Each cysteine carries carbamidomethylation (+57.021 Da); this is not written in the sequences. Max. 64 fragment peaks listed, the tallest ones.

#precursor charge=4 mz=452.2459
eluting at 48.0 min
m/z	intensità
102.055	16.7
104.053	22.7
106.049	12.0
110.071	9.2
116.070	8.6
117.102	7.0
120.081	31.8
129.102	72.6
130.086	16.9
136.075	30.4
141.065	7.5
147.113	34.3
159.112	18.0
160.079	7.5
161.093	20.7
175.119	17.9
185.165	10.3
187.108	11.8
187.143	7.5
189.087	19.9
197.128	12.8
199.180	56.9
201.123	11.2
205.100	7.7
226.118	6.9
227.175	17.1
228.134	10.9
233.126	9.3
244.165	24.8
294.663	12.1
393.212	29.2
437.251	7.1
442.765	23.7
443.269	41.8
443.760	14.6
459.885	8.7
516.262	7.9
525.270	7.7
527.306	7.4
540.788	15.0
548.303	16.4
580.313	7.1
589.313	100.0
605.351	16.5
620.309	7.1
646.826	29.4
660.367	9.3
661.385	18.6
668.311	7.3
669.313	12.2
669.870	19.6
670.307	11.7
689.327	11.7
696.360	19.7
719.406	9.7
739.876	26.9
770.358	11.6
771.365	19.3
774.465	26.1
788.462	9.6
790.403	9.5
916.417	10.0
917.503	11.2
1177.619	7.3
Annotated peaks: 147.113 (y1), 660.367 (y5), 788.462 (y6), 917.503 (y7), 540.788 (y8(2+)), 1177.619 (y9), 589.313 (y9(2+)), 393.212 (y9(3+)), 646.826 (y10(2+)), 696.360 (y11(2+)), 739.876 (y12(2+)), 790.403 (y13(2+)), 227.175 (b2), 129.102 (y1-H2O), 130.086 (y1-NH3), 580.313 (y9-H2O(2+)), 199.180 (a2), 102.055 (immonium E), 136.075 (immonium Y)
Proposed peptides: {"LLTSVDPYEKERVEK": "99%"}
Error: -1.4 ppm
Bonds covered: 10 of 14
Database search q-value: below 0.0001

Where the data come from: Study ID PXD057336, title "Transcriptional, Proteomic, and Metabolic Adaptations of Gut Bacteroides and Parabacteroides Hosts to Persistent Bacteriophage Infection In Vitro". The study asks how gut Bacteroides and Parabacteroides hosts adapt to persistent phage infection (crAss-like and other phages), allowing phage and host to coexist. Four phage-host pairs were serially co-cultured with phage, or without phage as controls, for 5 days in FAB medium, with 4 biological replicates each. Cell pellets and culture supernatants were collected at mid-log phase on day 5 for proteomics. Digestion protease: trypsin. Acquired on Orbitrap Exploris 480 with HCD.